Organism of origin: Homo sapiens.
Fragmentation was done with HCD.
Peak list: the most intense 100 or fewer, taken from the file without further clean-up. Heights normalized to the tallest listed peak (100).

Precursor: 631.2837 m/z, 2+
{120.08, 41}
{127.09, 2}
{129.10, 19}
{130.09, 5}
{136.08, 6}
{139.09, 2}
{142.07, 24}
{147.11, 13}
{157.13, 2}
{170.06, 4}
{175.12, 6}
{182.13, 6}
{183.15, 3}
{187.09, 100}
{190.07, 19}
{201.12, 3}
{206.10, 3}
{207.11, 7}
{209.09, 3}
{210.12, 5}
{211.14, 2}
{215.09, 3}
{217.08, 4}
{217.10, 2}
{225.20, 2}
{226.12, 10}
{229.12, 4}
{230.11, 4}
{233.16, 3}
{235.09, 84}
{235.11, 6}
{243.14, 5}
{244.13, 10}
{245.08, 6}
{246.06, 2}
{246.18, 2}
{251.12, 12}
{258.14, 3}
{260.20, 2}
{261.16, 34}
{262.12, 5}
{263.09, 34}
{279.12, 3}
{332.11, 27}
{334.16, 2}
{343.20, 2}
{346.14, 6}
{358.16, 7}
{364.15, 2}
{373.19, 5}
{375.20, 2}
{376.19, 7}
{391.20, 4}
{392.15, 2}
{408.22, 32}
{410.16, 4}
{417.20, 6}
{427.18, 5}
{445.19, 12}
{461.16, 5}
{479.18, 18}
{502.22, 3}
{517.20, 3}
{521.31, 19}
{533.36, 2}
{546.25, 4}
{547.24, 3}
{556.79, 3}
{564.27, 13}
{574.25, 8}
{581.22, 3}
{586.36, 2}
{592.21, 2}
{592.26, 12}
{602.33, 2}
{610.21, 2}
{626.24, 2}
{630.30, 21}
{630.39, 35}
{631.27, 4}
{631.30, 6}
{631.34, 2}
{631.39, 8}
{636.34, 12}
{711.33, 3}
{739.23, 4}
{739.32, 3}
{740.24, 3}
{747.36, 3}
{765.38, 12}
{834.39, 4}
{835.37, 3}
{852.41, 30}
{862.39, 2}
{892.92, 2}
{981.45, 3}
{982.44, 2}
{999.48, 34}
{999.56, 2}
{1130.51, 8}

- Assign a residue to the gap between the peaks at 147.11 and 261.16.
  Spacing 114.05 -> asparagine (N), residue mass 114.04.

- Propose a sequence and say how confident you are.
  MMFSEDLFNK 99%

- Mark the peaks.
  235.09: a2, 120.08: immonium F, 999.48: y8, 261.16: y2, 263.09: b2, 408.22: y3, 852.41: y7, 332.11: int SED, 129.10: y1-H2O, 521.31: y4, 479.18: b4-H2O, 147.11: y1, 251.12: int MF-CO, 636.34: y5, 765.38: y6, 445.19: int SEDL, 244.13: y2-NH3, 1130.51: y9, 358.16: int EDL, 376.19: int DLF, 207.11: int FS-CO, 235.11: int FS, 245.08: b2-H2O, 346.14: int FSE-H2O, 262.12: int FN, 130.09: y1-NH3, 243.14: y2-H2O, 391.20: y3-NH3, 217.08: int SE, 410.16: b3, 229.12: int DL, 834.39: y7-H2O, 201.12: int DL-CO, 279.12: int MF, 217.10: int FS-H2O, 375.20: int LFN, 364.15: int FSE, 392.15: b3-H2O

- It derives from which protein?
  Interphotoreceptor matrix proteoglycan 2 (IMPG2, Q9BZV3), residues 910 to 919.